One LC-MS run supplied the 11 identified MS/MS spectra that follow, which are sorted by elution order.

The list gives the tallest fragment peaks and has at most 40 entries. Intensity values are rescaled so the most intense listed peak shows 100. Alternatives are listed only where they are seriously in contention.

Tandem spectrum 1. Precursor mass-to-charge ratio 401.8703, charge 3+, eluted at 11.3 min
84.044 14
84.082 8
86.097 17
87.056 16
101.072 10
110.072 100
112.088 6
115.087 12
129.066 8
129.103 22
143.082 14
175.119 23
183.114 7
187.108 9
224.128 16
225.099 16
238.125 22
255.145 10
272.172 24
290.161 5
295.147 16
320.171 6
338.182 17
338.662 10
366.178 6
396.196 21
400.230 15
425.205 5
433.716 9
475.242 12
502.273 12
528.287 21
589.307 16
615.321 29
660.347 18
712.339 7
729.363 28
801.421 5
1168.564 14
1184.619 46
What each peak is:
84.04,Q-NH3 immonium
86.10,L/I immonium
87.06,N immonium
101.07,Q immonium
110.07,H immonium
112.09,R-NH3 immonium
175.12,y1
225.10,b2
238.13,b4++
255.15,y2-NH3
272.17,y2
295.15,b5++
320.17,b3-H2O
338.18,b3
338.66,b6++
396.20,precursor-NH3+++
400.23,y3
425.21,y7-NH3++
433.72,y7++
475.24,b4
528.29,y4
615.32,y5
712.34,y6-NH3
729.36,y6
Suggested sequence: HSIHNSQQPR
Estimated confidence: confident
Mods: none; Molecular formula: C49H78N20O16; Precursor error: -1.2 ppm; Cleavages seen: 8 of 9; Order taken from the database: H1-S2

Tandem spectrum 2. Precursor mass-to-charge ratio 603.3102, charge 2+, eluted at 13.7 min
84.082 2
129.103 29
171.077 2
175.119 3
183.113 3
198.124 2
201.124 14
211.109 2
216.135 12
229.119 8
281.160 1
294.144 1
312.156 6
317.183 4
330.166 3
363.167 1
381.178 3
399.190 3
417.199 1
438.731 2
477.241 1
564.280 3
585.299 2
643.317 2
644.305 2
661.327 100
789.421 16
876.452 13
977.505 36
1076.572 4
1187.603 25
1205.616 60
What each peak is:
84.08,K-NH3 immonium
175.12,y1
198.12,internal SK-H2O
201.12,a2
211.11,b2-H2O
216.14,internal SK
229.12,b2
312.16,b3-H2O
317.18,internal TSK
330.17,b3
399.19,b4-H2O
417.20,b4
438.73,y8++
477.24,y4
564.28,y5
643.32,y6-H2O
644.31,y6-NH3
661.33,y6
789.42,y7
876.45,y8
977.51,y9
1076.57,y10
1205.62,precursor
Suggested sequence: EVTSKPSSSQR
Estimated confidence: confident
Mods: none; Molecular formula: C48H84N16O20; Precursor error: +0.9 ppm; Cleavages seen: 8 of 10; Order taken from the database: S8-Q10

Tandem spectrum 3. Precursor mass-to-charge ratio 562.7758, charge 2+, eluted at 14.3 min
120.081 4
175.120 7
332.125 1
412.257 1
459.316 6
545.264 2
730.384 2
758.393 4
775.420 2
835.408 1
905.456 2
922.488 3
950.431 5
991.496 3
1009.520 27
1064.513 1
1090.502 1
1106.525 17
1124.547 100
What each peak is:
120.08,F immonium
175.12,y1
332.13,b3-H2O
459.32,y3
758.39,y7-NH3
775.42,y7
905.46,y8-NH3
922.49,y8
950.43,b9
1009.52,y9
1124.55,precursor
Suggested sequence: DSFGSGDRKR
Estimated confidence: confident
Mods: none; Molecular formula: C45H73N17O17; Precursor error: +0.0 ppm; Cleavages seen: 5 of 9; Order taken from the database: G4-D7, R8-K9

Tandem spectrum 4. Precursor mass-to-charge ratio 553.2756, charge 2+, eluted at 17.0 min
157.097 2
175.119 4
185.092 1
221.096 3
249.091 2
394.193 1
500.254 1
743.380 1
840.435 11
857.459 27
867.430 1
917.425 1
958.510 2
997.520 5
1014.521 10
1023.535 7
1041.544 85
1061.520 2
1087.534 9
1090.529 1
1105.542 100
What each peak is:
175.12,y1
185.09,b2-CH4SO
221.10,a2
249.09,b2
500.25,y4-NH3
743.38,y7-NH3
840.44,y8-NH3
857.46,y8
867.43,b9-CH4SO
958.51,y9
1105.54,precursor
Suggested sequence: M(ox)TPSGVGRER
Estimated confidence: fairly confident
Mods: oxidation on M1; Molecular formula: C43H76N16O16S; Precursor error: +1.9 ppm; Cleavages seen: 3 of 9; Order taken from the database: P3-E9

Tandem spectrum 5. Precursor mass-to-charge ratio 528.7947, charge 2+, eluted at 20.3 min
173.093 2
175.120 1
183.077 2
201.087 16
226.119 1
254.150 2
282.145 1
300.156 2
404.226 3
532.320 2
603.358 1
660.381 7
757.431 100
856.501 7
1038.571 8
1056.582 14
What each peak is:
173.09,a2
175.12,y1
183.08,b2-H2O
201.09,b2
226.12,internal PGA
254.15,internal VPG
282.15,b3-H2O
300.16,b3
404.23,y4
532.32,y5
603.36,y6
660.38,y7
757.43,y8
856.50,y9
1056.58,precursor
Suggested sequence: EAVPGAKGATR
Estimated confidence: confident
Mods: none; Molecular formula: C44H77N15O15; Precursor error: +2.4 ppm; Cleavages seen: 7 of 10; Order taken from the database: E1-A2, G8-T10

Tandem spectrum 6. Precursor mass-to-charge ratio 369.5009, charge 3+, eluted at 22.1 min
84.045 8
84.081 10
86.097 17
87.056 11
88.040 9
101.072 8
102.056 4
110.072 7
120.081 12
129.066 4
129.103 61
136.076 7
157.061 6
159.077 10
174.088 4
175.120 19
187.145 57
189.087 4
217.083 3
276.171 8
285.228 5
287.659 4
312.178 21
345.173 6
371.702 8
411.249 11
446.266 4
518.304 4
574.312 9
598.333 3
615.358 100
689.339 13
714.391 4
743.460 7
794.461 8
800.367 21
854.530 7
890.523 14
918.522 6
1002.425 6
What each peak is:
84.05,E-H2O immonium
87.06,a1
88.04,D immonium
102.06,E immonium
110.07,H immonium
136.08,Y immonium
174.09,a2
175.12,y1
287.66,y4++
312.18,y2
345.17,y5++
411.25,y3
574.31,y4
689.34,y5
800.37,y6-H2O
Suggested sequence: NSSEDYVHR
Estimated confidence: confident
Mods: none; Molecular formula: C45H67N15O18; Precursor error: +1.8 ppm; Cleavages seen: 5 of 8; Order taken from the database: N1-E4

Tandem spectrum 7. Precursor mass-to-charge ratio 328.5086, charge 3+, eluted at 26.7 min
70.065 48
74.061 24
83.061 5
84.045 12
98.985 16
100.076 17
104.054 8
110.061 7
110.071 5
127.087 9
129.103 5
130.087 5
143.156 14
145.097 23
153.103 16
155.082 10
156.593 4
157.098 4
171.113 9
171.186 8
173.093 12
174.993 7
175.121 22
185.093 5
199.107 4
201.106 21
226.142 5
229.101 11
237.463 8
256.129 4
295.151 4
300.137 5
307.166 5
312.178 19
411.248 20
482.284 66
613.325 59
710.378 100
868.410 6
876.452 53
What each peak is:
70.07,P immonium
74.06,T immonium
104.05,M immonium
110.07,H immonium
145.10,a2
155.08,b2-H2O
156.59,y2++
171.11,internal AV
173.09,b2
175.12,y1
199.11,internal TP
201.11,internal PM-CO
229.10,internal PM
237.46,y6+++
256.13,b3-H2O
295.15,y2-NH3
300.14,internal PMA
307.17,y5++
312.18,y2
411.25,y3
482.28,y4
613.33,y5
710.38,y6
Suggested sequence: ATTPMAVHR
Estimated confidence: confident
Mods: none; Molecular formula: C41H70N14O12S; Precursor error: +2.2 ppm; Cleavages seen: 7 of 8; Order taken from the database: A1-T2

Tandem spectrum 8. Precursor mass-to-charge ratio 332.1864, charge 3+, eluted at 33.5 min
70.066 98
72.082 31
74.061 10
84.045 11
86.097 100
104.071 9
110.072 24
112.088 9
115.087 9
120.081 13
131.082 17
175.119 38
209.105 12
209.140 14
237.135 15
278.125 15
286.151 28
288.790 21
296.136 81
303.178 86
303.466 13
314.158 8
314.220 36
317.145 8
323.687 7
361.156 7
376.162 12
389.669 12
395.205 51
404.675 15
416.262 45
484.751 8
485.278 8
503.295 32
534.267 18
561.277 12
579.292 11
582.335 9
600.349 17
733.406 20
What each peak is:
70.07,P immonium
72.08,V immonium
84.05,Q-NH3 immonium
86.10,L/I immonium
110.07,H immonium
112.09,R-NH3 immonium
131.08,a2
175.12,y1
209.11,internal AH
209.14,internal HV-CO
237.14,internal HV
278.13,b3-H2O
286.15,y2-NH3
296.14,b3
303.18,y2
395.21,b4
416.26,y3
503.30,y4
561.28,b6-H2O
579.29,b6
582.34,y5-H2O
600.35,y5
Suggested sequence: SAHVPSLQR
Estimated confidence: confident
Mods: none; Molecular formula: C42H71N15O13; Precursor error: +1.8 ppm; Cleavages seen: 6 of 8; Order taken from the database: S1-H3

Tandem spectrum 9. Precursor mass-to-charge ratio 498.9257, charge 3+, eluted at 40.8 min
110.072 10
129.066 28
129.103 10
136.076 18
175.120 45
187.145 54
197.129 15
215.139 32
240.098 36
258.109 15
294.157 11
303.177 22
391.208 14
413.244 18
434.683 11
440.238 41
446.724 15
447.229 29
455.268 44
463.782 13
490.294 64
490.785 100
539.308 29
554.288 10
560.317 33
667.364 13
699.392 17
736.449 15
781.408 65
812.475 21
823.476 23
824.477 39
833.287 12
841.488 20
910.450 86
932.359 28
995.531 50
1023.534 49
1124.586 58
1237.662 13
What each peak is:
110.07,H immonium
175.12,y1
187.15,internal IT-CO
197.13,internal IT-H2O
215.14,internal IT
240.10,b2-H2O
258.11,b2
303.18,y2
391.21,y6++
440.24,y3
446.72,y7-H2O++
539.31,y4
667.36,y5
781.41,y6
910.45,y7
1023.53,y8
1124.59,y9
1237.66,y10
Suggested sequence: EQITLENQVHQR
Estimated confidence: confident
Mods: none; Molecular formula: C62H103N21O22; Precursor error: -2.3 ppm; Cleavages seen: 10 of 11; Order taken from the database: E1-Q2

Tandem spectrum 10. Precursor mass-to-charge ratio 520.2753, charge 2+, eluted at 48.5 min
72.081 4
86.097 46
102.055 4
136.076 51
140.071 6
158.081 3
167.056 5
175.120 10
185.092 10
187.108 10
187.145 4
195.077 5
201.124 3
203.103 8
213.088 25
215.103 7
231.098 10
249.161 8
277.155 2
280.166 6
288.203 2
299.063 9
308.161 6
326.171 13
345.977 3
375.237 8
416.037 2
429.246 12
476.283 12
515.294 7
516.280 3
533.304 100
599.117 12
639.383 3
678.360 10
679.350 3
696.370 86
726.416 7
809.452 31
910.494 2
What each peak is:
86.10,L/I immonium
102.06,a1
136.08,Y immonium
175.12,y1
201.12,internal SI
203.10,a2
213.09,b2-H2O
231.10,b2
249.16,internal LY-CO
277.16,internal LY
288.20,y2
326.17,b3-H2O
375.24,y3
476.28,y4
515.29,y5-H2O
516.28,y5-NH3
533.30,y5
678.36,y6-H2O
679.35,y6-NH3
696.37,y6
809.45,y7
910.49,y8
Suggested sequence: ETLYGTSIR
Estimated confidence: confident
Mods: none; Molecular formula: C45H74N12O16; Precursor error: +1.4 ppm; Cleavages seen: 8 of 8; Order taken from the database: none

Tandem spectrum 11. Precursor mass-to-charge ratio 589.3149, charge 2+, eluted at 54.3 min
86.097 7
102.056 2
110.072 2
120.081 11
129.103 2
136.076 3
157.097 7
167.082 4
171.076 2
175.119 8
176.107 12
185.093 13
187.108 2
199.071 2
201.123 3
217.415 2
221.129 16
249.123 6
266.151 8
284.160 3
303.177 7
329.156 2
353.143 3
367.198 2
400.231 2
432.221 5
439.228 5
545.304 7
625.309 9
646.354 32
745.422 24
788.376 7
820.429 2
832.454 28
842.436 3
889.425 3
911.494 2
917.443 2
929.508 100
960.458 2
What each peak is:
86.10,L/I immonium
102.06,E immonium
120.08,F immonium
157.10,internal PS-CO
167.08,internal PS-H2O
175.12,y1
185.09,internal PS
187.11,internal SV
201.12,internal VT
221.13,a2
249.12,b2
266.15,internal PSV-H2O
284.16,internal PSV
303.18,y2
432.22,y3
545.30,y4
646.35,y5
745.42,y6
832.45,y7
911.49,y8-H2O
929.51,y8
Suggested sequence: FTPSVTIEQR
Estimated confidence: confident
Mods: none; Molecular formula: C52H84N14O17; Precursor error: +1.2 ppm; Cleavages seen: 8 of 9; Order taken from the database: F1-T2

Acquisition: Taxon: Homo sapiens. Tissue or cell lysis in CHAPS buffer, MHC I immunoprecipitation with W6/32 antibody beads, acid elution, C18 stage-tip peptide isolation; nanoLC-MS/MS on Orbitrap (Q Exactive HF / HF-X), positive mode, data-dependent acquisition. The analysis was done without digesting the sample with a protease.